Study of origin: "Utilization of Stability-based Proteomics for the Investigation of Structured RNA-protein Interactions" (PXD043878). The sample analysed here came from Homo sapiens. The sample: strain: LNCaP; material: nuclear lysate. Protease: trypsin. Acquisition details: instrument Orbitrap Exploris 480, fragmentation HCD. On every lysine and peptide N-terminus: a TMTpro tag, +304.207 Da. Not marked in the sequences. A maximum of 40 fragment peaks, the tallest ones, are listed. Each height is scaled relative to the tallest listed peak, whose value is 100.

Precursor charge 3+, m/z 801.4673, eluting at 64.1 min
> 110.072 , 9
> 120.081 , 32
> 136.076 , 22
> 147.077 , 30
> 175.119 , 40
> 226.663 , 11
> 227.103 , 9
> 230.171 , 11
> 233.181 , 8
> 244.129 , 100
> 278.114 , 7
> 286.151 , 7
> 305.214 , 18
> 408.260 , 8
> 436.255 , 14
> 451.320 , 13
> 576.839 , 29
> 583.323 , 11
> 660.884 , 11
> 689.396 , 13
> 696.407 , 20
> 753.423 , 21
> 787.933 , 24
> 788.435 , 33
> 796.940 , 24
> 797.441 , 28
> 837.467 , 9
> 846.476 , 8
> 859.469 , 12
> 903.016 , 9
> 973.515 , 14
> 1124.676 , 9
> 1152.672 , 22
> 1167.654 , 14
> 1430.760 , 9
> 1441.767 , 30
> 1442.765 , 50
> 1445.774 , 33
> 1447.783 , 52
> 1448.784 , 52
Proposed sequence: SRNITYLPAGQSVLLQLPQ
Estimated confidence: confident
Chemical formula: C102[13C]7H181N27[15N]2O31; Monoisotopic mass: 2401.3654 Da; Matched intensity: 48%; Backbone bonds with an ion: 9 of 18; Taxon: Homo sapiens; Precursor neutral mass: 2401.380 Da; Residues the ladder does not order: S1-L7, P8-A9, L15-L17
Assigned peaks: 147.077 -> y(1) +Q, 244.129 -> y(2) +P, 1152.672 -> b(7), 576.839 -> b(7)++, 660.884 -> b(9)++ +PA, 689.396 -> b(10)++ +G, 753.423 -> b(11)++ +Q, 796.940 -> b(12)++ +S, 846.476 -> b(13)++ +V, 903.016 -> b(14)++ +L, 227.103 -> y(2)-NH3, 787.933 -> b(12)-H2O++, 837.467 -> b(13)-H2O++, 1124.676 -> a(7), 136.076 -> imm Y, 305.214 -> whole tag, 788.435 -> b(12)-H2O++ M+1, 797.441 -> b(12)++ M+1